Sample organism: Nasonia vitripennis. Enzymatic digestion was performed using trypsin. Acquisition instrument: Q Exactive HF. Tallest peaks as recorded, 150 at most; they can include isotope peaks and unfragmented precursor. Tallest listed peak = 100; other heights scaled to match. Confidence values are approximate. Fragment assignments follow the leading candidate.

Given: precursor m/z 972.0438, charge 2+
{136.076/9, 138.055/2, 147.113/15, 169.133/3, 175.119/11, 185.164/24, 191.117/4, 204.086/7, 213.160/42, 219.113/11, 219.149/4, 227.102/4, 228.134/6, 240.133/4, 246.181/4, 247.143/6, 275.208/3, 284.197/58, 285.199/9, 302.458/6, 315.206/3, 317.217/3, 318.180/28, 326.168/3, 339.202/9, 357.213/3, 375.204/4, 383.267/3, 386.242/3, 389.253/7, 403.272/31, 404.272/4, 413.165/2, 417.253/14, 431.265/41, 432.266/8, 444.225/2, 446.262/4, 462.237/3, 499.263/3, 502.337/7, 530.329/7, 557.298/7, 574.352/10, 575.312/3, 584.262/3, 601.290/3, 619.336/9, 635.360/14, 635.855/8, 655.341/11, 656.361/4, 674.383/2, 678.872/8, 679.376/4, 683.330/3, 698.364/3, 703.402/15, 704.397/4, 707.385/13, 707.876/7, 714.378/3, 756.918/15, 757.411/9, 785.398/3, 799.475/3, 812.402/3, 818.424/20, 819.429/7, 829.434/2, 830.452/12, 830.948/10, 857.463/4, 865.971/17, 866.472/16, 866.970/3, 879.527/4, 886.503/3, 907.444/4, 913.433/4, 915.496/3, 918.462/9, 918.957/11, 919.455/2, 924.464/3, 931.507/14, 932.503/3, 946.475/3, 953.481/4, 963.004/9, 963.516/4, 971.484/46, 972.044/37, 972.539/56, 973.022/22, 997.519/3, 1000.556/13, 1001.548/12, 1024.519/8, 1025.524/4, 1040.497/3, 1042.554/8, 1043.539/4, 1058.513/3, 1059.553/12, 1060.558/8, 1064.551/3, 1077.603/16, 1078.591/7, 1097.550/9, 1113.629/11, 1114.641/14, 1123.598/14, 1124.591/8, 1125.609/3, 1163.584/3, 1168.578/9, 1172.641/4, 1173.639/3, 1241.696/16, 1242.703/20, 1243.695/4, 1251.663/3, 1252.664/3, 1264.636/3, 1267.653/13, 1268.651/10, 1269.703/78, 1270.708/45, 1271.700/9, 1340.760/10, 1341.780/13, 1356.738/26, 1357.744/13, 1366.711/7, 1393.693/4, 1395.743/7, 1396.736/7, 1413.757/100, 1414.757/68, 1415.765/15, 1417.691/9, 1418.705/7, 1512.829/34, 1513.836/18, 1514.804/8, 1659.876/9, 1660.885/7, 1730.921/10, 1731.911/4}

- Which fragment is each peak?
  - y1 +K, 147.113
- y2 +V, 246.181
- y3 +A, 317.217
- y4 +E, 446.262
- y5 +K, 574.352
- y6 +E, 703.402
- y7 +D, 818.424
- y8 +I, 931.507
- y9 +Q, 1059.553
- y10 +I, 1172.641
- y11 +P, 1269.703
- y11^2, 635.360
- y12 +S, 1356.738
- y12^2, 678.872
- y13 +G, 1413.757
- y13^2, 707.385
- y14 +V, 1512.829
- y14^2, 756.918
- y15 +F, 1659.876
- y15^2, 830.452
- y16 +A, 1730.921
- y16^2, 865.971
- y17^2 +V, 915.496
- b2 +IV, 213.160
- b3 +A, 284.197
- b4 +F, 431.265
- b5 +V, 530.329
- b7 +GS, 674.383
- y9-NH3, 1042.554
- y13-H2O, 1395.743
- y13-NH3, 1396.736
- y16-NH3^2, 857.463
- a2, 185.164
- a4, 403.272
- a5, 502.337
- parent^2, 972.044
- AF-CO internal, 191.117
- AF internal, 219.113
- FV-CO internal, 219.149
- FV internal, 247.143
- VAF internal, 318.180
- PIQ internal, 339.202
- AFVG internal, 375.204
- VAFV internal, 417.253
- b3 M+1, 285.199
- a4 M+1, 404.272
- b4 M+1, 432.266
- y12^2 M+1, 679.376
- y7 M+1, 819.429
- y15^2 M+1, 830.948
- y16^2 M+1, 866.472
- y16^2 M+2, 866.970
- y8 M+1, 932.503
- parent^2 M+1, 972.539
- y9 M+1, 1060.558
- y10 M+1, 1173.639
- y11 M+1, 1270.708
- y12 M+1, 1357.744
- y13 M+1, 1414.757
- y13 M+2, 1415.765
- y14 M+1, 1513.836
- y15 M+1, 1660.885
- y16 M+1, 1731.911

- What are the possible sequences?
  IVAFVGSPIQIDEKEAVK
Match confidence: confident, 99%

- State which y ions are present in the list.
  y1, y2, y3, y4, y5, y6, y7, y8, y9, y10, y11, y12, y13, y14, y15, y16 and y17.

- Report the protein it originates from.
  26S proteasome non-ATPase regulatory subunit 4 (100119629, A0A7M7G659), residues 108 to 125.

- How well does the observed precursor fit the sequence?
  From the calculated m/z, 972.0460, an error of -2.3 ppm follows.